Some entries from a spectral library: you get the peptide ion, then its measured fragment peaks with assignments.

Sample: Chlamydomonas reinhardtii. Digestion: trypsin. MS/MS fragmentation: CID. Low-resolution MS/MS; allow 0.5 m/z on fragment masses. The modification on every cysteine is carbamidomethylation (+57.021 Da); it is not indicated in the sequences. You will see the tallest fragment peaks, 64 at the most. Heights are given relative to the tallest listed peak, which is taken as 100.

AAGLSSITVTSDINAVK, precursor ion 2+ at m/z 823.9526
• 431.3 7.9 "y(4)"
• 544.4 9.0 "y(5)"
• 577.4 6.9
• 582.4 12.8 "b(7)-H2O"
• 600.4 7.4 "b(7)"
• 659.4 23.5 "y(6)"
• 660.4 11.1 "y(6) isotope"
• 683.5 9.1 "b(8)-H2O"
• 687.4 9.2
• 688.4 21.9
• 692.4 12.3
• 701.5 8.4 "b(8)"
• 705.4 20.4
• 706.4 18.3
• 730.5 8.6
• 731.7 13.5
• 732.4 7.7
• 746.4 24.6 "y(7)"
• 747.4 9.0 "y(7) isotope"
• 749.4 7.7
• 752.6 9.0
• 763.4 9.5
• 764.5 14.2
• 773.5 24.4
• 774.5 9.2
• 779.6 6.9 "y(16)-H2O(2+)"
• 782.7 28.4
• 783.6 10.9
• 789.4 6.9
• 791.5 55.5
• 792.5 17.4
• 800.5 11.4 "b(9)"
• 803.3 6.7
• 805.4 15.3
• 806.3 37.1
• 807.5 13.4
• 811.4 7.6
• 812.5 7.6
• 814.7 15.7
• 847.5 49.2 "y(8)"
• 848.5 14.4 "y(8) isotope"
• 856.5 100.0
• 857.5 30.9
• 883.6 7.1 "b(10)-H2O"
• 940.6 59.5
• 941.5 74.6
• 942.6 22.5
• 946.6 20.7 "y(9)"
• 947.5 8.4 "y(9) isotope"
• 955.5 16.6
• 959.5 9.1
• 1047.6 71.1 "y(10)"
• 1048.6 24.3 "y(10) isotope"
• 1068.6 12.4
• 1069.6 18.4
• 1118.7 7.9
• 1119.8 11.5
• 1160.7 11.6 "y(11)"
• 1175.6 7.0
• 1216.7 12.4 "b(13)"
• 1247.7 10.5 "y(12)"
• 1334.8 16.3 "y(13)"
• 1471.8 6.7
• 1500.8 8.3 "b(16)"
Assignment confidence: 0.99